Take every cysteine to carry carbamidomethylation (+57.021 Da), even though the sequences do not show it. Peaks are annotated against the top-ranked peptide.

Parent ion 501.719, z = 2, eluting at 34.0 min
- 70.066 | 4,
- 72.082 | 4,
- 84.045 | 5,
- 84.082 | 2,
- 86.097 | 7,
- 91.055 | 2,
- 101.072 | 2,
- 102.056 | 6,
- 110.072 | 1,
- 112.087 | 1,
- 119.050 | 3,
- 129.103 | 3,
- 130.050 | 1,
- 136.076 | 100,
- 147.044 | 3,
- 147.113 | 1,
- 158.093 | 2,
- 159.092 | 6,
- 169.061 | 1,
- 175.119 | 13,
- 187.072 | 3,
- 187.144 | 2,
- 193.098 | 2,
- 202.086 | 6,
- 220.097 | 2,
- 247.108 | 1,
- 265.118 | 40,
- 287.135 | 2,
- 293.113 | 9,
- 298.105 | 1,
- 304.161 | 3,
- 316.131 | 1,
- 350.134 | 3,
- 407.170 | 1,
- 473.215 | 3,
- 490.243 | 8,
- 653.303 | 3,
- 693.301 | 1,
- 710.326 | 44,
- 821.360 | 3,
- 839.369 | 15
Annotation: 136.076 [Imm-Y], 710.326 [y5], 265.118 [a2], 839.369 [y6], 175.119 [y1], 293.113 [b2], 490.243 [y3], 159.092 [Imm-W], 102.056 [Imm-E], 84.045 [Imm-E-H2O], 821.360 [y6-H2O], 304.161 [y2], 350.134 [b3], 187.072 [internal EG], 653.303 [y4], 473.215 [y3-NH3], 287.135 [y2-NH3], 158.093 [y1-NH3], 316.131 [internal WE], 112.087 [Imm-R-NH3], 407.170 [internal GYW], 169.061 [internal EG-H2O], 693.301 [y5-NH3]
Best match: YEGYWER
How sure: 99%
Next best: nothing close
Modifications: none
Bonds covered: 6 of 6
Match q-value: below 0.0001
Protein match: Inositol-1-monophosphatase (Pden_0707, A1AZX5)
Protein positions: 201-207
Protein's organism: Paracoccus denitrificans
Observed mass: 1001.423 Da
Stretches of unproven order: none

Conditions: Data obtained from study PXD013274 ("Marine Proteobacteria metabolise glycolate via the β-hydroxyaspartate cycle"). Taxonomy: Paracoccus denitrificans PD1222. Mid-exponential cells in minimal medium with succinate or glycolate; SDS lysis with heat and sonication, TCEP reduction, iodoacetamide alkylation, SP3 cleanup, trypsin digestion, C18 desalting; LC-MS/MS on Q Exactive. The sample: strain: PD1222; material: cells; time: mid-exponential phase; extract: SDS lysate, tryptic peptides (SP3). The proteins underwent trypsin digestion. Spectrometer: Q Exactive.